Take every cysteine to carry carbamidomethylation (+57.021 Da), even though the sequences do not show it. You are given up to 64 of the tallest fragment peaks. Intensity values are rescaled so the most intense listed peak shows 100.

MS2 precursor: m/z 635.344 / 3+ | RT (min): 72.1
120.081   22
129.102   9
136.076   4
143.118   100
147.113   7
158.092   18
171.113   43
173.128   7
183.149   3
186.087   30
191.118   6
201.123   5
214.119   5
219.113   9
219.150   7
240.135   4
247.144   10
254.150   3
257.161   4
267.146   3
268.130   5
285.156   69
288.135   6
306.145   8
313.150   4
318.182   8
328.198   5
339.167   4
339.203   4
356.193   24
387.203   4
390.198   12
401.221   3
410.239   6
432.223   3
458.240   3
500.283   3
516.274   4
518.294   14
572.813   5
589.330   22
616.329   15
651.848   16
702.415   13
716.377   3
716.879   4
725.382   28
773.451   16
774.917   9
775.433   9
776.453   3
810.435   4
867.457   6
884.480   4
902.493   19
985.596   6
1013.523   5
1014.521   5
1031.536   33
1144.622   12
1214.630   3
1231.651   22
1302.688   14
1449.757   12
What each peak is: 147.113: y1 +K; 390.198: y3 +NE; 518.294: y4 +K; 589.330: y5 +A; 702.415: y6 +L; 773.451: y7 +A; 902.493: y8 +E; 1031.536: y9 +E; 516.274: y9++; 1144.622: y10 +I; 572.813: y10++; 1231.651: y11 +S; 616.329: y11++; 1302.688: y12 +A; 651.848: y12++; 1449.757: y13 +F; 725.382: y13++; 774.917: y14++ +V; 810.435: y15++ +A; 867.457: y16++ +N; 171.113: b2 +AV; 285.156: b3 +N; 356.193: b4 +A; 129.102: y1-H2O; 500.283: y4-H2O; 884.480: y8-H2O; 1013.523: y9-H2O; 1214.630: y11-NH3; 716.377: y13-H2O++; 267.146: b3-H2O; 268.130: b3-NH3; 339.167: b4-NH3; 143.118: a2; 257.161: a3; 328.198: a4; 158.092: internal NA-CO; 173.128: internal SI-CO; 186.087: internal NA; 191.118: internal FA-CO; 201.123: internal SI; 214.119: internal VN; 219.113: internal FA; 219.150: internal VF-CO; 247.144: internal VF; 288.135: internal FAS-H2O; 306.145: internal FAS; 318.182: internal AVF; 432.223: internal NAVF; 120.081: immonium F; 716.879: y13-H2O++ 13C; 1014.521: y9-H2O 13C
Assignment: AVNAVFASIEEALAKNEK (confidence 99%)
Modified residues: none | Share of listed intensity explained: 93% | Backbone bonds with an ion: 15 of 17

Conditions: The proteins had been digested by trypsin. Mass spectrometer: Orbitrap Exploris 480. Fragmentation method: HCD.